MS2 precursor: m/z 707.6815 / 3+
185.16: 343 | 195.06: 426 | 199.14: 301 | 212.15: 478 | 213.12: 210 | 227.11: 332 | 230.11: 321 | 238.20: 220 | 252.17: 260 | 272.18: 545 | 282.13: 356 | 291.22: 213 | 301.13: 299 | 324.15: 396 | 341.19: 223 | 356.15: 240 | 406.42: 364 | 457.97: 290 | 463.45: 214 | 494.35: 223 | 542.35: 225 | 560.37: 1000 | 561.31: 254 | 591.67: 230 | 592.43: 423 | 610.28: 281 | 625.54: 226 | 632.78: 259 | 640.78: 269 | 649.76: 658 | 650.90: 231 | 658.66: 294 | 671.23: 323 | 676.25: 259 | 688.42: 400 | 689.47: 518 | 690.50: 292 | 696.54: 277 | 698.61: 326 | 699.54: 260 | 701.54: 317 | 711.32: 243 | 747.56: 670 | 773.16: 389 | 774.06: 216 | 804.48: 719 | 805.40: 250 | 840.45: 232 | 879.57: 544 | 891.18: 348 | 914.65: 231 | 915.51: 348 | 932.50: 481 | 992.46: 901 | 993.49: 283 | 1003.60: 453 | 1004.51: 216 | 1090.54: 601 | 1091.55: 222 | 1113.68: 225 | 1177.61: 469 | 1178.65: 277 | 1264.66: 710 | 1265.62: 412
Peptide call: NPETSVTQSSSAQDEPATK[Label:13C(6)15N(2)]K[Label:13C(6)15N(2)] [firm]
Chemical formula: C73[13C]12H141N21[15N]4O37 | Organism: Homo sapiens | Stretches of unproven order: N1-P2, T4-V6, T7-Q8, A17-T18
Peaks accounted for: b2-17 at 195.06; b2 at 212.15; y2 at 291.22; b3-17 at 324.15; b3 at 341.19; y4 at 463.45; y5-18 at 542.35; y5 at 560.37; y5 13C at 561.31; b6-18 at 610.28; y12^2+ at 632.78; y6 at 689.47; y6 13C at 690.50; b7-18 at 711.32; y14^2+ at 747.56; y7 at 804.48; y7 13C at 805.40; y16^2+ or b8-17 at 840.45; y17^2+ at 891.18; y8 at 932.50; y9 at 1003.60; y9 13C at 1004.51; y10 at 1090.54; y10 13C at 1091.55; y11 at 1177.61; y11 13C at 1178.65; y12 at 1264.66; y12 13C at 1265.62

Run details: The origin of the sample is Homo sapiens. Instrument used: Orbitrap Fusion. Fragment tolerance: 0.5 m/z.